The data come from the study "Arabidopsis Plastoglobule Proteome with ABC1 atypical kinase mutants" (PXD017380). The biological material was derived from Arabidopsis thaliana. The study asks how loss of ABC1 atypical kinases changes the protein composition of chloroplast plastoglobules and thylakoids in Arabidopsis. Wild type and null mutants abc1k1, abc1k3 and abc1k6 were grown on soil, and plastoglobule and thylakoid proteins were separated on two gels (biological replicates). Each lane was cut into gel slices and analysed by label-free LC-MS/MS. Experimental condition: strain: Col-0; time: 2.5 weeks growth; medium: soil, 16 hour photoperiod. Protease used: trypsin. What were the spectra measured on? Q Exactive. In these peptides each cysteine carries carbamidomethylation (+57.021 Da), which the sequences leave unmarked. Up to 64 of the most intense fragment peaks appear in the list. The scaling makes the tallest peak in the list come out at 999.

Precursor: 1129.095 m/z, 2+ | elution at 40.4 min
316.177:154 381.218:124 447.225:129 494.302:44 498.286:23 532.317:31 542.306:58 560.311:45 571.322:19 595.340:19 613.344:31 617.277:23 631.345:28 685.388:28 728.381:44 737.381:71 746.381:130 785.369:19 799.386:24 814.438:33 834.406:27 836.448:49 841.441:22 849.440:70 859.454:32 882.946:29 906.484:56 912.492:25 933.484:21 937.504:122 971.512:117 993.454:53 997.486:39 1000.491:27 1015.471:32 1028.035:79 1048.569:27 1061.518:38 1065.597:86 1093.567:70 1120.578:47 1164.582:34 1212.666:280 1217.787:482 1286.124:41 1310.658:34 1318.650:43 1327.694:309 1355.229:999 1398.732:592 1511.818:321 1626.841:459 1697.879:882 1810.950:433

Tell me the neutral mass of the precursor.
M = (m/z − 1.00728) × 2 = 2256.175 Da.

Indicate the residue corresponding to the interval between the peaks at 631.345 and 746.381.
The distance between the peaks is 115.036, which fits the residue mass of aspartate (D), 115.027.

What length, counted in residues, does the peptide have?
20 amino acid residues.

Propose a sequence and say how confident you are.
{"TTIMLADLADFKTVNEIYAK": 0.99}

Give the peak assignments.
[(381.218, "y3"), (447.225, "b4"), (494.302, "y4"), (532.317, "a5"), (542.306, "b5-H2O"), (560.311, "b5"), (613.344, "b6-H2O"), (631.345, "b6"), (737.381, "y6"), (746.381, "b7"), (836.448, "y7"), (841.441, "b8-H2O"), (849.440, "y15^2"), (859.454, "b8"), (912.492, "b9-H2O"), (937.504, "y8"), (971.512, "y17^2"), (1028.035, "y18^2"), (1048.569, "y9-NH3"), (1065.597, "y9"), (1120.578, "precursor-NH3^2"), (1212.666, "y10"), (1310.658, "y11-NH3"), (1327.694, "y11"), (1398.732, "y12"), (1511.818, "y13"), (1626.841, "y14"), (1697.879, "y15"), (1810.950, "y16")]

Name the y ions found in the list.
y3, y4, y6, y7, y8, y9, y10, y11, y12, y13, y14, y15, y16, y17 and y18.

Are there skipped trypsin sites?
missed=1; after K12.

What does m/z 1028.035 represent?
m/z 1028.035 corresponds to y18^2, i.e. the last 18 residues (IMLADLADFKTVNEIYAK), charge 2+.

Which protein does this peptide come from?
Reactive Intermediate Deaminase A, chloroplastic (RIDA, Q94JQ4), residues 137 to 156 (not unique: other genes encoding it, 1).